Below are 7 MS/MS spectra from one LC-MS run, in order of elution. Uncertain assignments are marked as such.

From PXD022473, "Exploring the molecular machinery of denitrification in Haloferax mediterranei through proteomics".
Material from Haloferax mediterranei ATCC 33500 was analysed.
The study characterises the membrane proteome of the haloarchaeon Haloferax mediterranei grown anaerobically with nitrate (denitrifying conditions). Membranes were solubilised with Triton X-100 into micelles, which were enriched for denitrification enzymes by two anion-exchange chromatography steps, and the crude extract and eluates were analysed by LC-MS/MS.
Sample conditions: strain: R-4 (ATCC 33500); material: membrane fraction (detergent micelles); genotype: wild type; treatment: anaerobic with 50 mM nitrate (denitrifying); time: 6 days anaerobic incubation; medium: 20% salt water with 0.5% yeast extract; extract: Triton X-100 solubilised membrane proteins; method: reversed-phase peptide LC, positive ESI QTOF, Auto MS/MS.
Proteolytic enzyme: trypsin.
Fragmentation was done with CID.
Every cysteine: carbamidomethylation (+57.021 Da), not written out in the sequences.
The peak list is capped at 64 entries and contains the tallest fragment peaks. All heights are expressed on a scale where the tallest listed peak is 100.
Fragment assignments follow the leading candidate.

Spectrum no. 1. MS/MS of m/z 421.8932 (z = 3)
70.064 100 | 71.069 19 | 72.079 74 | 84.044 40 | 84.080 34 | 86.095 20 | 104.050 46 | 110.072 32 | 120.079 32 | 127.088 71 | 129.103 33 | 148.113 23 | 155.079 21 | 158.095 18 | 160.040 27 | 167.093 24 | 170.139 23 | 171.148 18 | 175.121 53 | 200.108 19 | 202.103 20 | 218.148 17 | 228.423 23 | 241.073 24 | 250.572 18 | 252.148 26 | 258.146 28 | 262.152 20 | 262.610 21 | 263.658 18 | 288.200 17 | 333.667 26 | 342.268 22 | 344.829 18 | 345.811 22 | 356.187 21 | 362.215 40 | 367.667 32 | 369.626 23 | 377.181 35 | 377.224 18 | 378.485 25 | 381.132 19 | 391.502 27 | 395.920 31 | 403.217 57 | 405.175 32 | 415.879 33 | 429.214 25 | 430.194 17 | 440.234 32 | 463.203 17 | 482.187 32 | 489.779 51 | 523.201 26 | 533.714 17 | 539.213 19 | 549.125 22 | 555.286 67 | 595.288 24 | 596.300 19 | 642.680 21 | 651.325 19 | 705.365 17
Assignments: Imm-P (70.064), Imm-V (72.079), a2 (127.088), y11^2+ (555.286), y8-NH3^2+ (403.217), y10^2+ (489.779), Imm-M (104.050), Imm-E-H2O (84.044), Imm-K-NH3 (84.080), y1-H2O (129.103), p-H2O^3+ (415.879), Imm-H (110.072), y9^2+ (440.234), y5^2+ (258.146), b2 (155.079), y2 (218.148)
Assignment: GPMVGHVAPEAAK (confidence 85%); none of these (confidence 15%)
Mods: none
Calculated mass: 1262.6441 Da
Precursor mass error: +10.8 ppm

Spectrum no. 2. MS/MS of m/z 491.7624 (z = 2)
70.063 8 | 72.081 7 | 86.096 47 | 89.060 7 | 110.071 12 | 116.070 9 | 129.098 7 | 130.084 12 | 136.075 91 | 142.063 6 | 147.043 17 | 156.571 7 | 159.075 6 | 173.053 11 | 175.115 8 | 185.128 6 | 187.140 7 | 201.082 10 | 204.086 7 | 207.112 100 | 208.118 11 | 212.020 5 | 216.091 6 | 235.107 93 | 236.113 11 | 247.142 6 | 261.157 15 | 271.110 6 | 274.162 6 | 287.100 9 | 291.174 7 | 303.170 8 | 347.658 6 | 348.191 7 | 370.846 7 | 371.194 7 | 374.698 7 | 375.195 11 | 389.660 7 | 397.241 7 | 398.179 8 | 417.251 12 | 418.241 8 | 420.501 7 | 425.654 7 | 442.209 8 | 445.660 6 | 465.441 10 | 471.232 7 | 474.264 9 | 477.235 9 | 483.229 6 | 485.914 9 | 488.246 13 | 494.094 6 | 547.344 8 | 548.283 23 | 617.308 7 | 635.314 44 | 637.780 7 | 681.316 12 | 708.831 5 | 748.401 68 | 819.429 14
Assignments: a2 (207.112), b2 (235.107), Imm-Y (136.075), y7 (748.401), Imm-L/I (86.096), y6 (635.314), y5 (548.283), y2 (261.157), y8 (819.429), y4 (417.251), y1-NH3 (130.084), a2 iso1 (208.118), Imm-V (72.081), y6-H2O (617.308), y7^2+ (374.698), b3 (348.191), int AL (185.128)
Assignment: YALSMGVNK (confidence 90%)
Mods: none
Calculated mass: 981.4954 Da
Precursor mass error: +15.1 ppm

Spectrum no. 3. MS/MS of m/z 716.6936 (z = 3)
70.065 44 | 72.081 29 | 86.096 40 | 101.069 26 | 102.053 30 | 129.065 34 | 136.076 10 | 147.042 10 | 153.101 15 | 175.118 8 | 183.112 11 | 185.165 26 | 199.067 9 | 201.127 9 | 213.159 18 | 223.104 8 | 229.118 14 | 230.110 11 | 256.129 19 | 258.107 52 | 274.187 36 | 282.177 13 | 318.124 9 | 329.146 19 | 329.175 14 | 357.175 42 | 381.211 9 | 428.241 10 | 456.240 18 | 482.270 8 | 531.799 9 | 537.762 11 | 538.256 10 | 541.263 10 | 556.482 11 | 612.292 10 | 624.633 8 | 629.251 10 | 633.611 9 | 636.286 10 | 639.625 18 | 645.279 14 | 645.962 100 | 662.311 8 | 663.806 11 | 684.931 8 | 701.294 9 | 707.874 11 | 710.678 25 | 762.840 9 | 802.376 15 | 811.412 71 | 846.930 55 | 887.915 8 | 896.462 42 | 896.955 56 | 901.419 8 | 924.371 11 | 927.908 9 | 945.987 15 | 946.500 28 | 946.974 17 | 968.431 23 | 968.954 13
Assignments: y14^2+ (811.412), y16^2+ iso1 (896.955), y15^2+ (846.930), b3 (258.107), Imm-P (70.065), b4 (357.175), y16^2+ (896.462), Imm-L/I (86.096), y2 (274.187), b2 (129.065), Imm-E (102.053), Imm-V (72.081), a2 (101.069), int APS (256.129), b5 (456.240), y17^2+ (945.987), int EV (229.118), a3 (230.110), Imm-Y (136.076), y1 (175.118)
Assignment: GAEVVAPSALSYKDEELDVR (confidence 90%)
Mods: none
Calculated mass: 2147.0746 Da
Precursor mass error: -7.3 ppm

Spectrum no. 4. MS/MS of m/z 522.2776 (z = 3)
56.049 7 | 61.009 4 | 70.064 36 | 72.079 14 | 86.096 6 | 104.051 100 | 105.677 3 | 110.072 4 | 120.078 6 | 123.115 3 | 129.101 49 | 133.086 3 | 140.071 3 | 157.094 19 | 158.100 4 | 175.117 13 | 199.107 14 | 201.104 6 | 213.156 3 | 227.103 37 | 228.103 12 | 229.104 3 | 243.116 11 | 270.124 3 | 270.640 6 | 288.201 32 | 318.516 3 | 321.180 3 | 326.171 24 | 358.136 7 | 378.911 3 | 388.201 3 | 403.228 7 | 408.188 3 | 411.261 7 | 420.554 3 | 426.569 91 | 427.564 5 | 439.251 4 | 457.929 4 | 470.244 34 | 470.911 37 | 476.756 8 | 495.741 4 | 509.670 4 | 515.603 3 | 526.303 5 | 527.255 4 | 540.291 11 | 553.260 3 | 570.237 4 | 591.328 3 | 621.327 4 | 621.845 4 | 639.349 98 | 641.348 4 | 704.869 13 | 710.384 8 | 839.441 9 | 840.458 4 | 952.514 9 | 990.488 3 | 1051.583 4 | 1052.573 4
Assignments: Imm-M (104.051), y5 (639.349), a2 (129.101), Imm-P (70.064), y12^3+ (470.244), y2 (288.201), int PEV (326.171), b2 (157.094), Imm-V (72.079), y12^2+ (704.869), y1 (175.117), y4 (540.291), y8 (952.514), y7 (839.441), y6 (710.384), y8^2+ (476.756), y3 (403.228), Imm-L/I (86.096), y9^2+ (526.303), Imm-H (110.072), int PEVI (439.251), y9 (1051.583), b3-H2O (270.124)
Assignment: GVMPEVIEAVHDLR (confidence 99%)
Mods: none
Calculated mass: 1563.8079 Da
Precursor mass error: +2.0 ppm

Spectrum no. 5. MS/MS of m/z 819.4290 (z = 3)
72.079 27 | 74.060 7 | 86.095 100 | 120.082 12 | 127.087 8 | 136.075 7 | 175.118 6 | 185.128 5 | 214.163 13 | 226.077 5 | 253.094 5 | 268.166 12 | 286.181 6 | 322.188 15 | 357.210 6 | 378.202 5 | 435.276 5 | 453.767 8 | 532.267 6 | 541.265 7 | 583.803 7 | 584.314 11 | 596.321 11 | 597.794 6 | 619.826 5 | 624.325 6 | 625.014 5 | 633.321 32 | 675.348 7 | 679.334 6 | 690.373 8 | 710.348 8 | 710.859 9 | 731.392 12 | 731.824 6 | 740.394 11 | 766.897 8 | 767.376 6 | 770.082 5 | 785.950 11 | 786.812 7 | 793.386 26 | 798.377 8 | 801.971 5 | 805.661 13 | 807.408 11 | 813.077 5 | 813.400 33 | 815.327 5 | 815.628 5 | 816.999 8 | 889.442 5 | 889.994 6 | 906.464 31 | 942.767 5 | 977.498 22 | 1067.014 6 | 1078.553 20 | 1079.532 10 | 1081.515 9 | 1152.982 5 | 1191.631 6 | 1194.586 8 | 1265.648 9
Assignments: Imm-L/I (86.095), b12^2+ (633.321), y7 (906.464), Imm-V (72.079), y6 (793.386), y8 (977.498), y9 (1078.553), y2 (322.188), b14-H2O^2+ (731.392), Imm-F (120.082), b14^2+ (740.394), y10^2+ (596.321), b12 (1265.648), b10 (1081.515), b11 (1194.586), b15-H2O^2+ (766.897), b10^2+ (541.265), Imm-T (74.060), y1 (175.118), b11^2+ (597.794), y10 (1191.631), b12-H2O^2+ (624.325), y5 (679.334), int ALTA (357.210), y7-NH3 (889.442), int LA (185.128), y3 (435.276), int DH (253.094)
Assignment: LDLDHETVTGLALTALNDELFR (confidence 99%)
Mods: none
Calculated mass: 2455.2595 Da
Precursor mass error: +2.3 ppm

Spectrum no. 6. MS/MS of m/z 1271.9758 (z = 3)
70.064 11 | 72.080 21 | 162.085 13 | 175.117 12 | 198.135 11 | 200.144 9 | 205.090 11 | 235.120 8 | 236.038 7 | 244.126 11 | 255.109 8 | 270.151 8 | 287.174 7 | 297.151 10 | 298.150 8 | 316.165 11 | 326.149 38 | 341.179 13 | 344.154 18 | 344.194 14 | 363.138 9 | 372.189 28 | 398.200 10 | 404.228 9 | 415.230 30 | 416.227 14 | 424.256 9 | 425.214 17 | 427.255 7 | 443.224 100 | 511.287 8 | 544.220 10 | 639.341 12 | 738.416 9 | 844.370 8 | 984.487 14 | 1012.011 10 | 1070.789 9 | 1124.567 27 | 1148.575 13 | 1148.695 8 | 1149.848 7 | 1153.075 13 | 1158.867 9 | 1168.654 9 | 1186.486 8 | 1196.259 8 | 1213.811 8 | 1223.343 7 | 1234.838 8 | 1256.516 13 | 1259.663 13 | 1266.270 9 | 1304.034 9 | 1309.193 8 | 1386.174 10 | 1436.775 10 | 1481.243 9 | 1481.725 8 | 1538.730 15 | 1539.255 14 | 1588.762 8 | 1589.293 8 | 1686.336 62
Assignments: b6 (443.224), y31^2+ (1686.336), a6 (415.230), b5 (372.189), y20^2+ (1124.567), Imm-V (72.080), b6-H2O (425.214), y28^2+ (1538.730), y21^2+ (1153.075), b8 (639.341), y1 (175.117), Imm-P (70.064), int GVS (244.126), b4-H2O (297.151), p-NH3^3+ (1266.270), y27^2+ (1481.243), b9 (738.416), y34^3+ (1196.259), int DVVL (427.255)
Assignment: AGVSGAPVVDDDDVVLGIISGTDIRPYLEVGESDEVR (confidence 60%); none of these (confidence 40%)

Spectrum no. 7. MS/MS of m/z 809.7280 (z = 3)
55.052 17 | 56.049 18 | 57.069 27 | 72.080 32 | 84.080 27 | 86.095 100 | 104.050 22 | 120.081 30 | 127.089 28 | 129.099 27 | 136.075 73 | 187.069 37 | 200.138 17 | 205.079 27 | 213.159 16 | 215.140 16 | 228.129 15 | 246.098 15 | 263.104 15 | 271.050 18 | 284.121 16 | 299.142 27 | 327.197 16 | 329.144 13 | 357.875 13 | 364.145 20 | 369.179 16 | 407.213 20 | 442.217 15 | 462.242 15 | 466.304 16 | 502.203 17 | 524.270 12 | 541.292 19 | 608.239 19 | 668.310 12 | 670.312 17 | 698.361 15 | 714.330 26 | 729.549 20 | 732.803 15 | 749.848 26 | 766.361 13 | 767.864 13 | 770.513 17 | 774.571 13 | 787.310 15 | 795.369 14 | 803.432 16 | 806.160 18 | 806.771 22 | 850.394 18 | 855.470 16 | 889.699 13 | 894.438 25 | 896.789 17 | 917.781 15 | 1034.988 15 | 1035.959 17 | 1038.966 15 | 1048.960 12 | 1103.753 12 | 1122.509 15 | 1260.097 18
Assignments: Imm-L/I (86.095), y2-H2O (187.069), Imm-V (72.080), y2 (205.079), b7 (698.361)
Assignment: LGADELVDADADELAAVAQELLEG (confidence 60%); none of these (confidence 40%)